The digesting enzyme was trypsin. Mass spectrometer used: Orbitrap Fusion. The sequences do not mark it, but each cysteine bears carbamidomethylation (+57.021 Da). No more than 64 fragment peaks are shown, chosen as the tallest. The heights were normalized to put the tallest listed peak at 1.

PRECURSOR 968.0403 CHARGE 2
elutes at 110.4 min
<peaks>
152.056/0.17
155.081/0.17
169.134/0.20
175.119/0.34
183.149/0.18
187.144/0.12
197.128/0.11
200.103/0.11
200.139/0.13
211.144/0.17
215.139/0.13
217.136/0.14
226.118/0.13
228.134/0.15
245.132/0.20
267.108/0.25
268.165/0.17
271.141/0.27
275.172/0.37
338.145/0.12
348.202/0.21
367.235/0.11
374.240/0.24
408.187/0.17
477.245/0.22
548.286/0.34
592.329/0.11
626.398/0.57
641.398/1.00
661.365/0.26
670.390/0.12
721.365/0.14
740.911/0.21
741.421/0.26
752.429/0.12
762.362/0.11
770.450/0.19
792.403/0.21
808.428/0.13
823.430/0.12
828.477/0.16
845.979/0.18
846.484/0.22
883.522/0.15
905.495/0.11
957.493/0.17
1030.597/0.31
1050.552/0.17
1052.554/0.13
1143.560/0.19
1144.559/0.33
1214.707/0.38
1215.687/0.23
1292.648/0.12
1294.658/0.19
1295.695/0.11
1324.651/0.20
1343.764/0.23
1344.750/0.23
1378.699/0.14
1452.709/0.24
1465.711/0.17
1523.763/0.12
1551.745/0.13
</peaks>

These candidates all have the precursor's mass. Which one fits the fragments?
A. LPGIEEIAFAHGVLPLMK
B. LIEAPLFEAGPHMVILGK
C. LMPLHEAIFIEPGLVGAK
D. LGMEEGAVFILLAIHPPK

Final answer: C, LMPLHEAIFIEPGLVGAK.

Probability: 0.99
Ions assigned: 275.172 is y3, 374.240 is y4, 641.398 is y7, 770.450 is y8, 883.522 is y9, 1030.597 is y10, 1214.707 is y12, 1343.764 is y13, 740.911 is y14²⁺, 845.979 is y16²⁺, 245.132 is b2, 592.329 is b5, 721.365 is b6, 792.403 is b7, 905.495 is b8, 1052.554 is b9, 200.139 is y2-H2O, 752.429 is y8-H2O, 217.136 is a2, 228.134 is int. VGA, 268.165 is int. PGL, 338.145 is int. HEA, 348.202 is int. PLH, 367.235 is int. PGLV, 477.245 is int. PLHE, 548.286 is int. PLHEA, 661.365 is int. PLHEAI, 846.484 is y16²⁺ 13C
Another precursor seems to contribute: GVNLSSYAWESDPVALAR (2+), giving 175.119 is y1, 271.141 is b3, 626.398 is y6, 741.421 is y7, 1551.745 is y14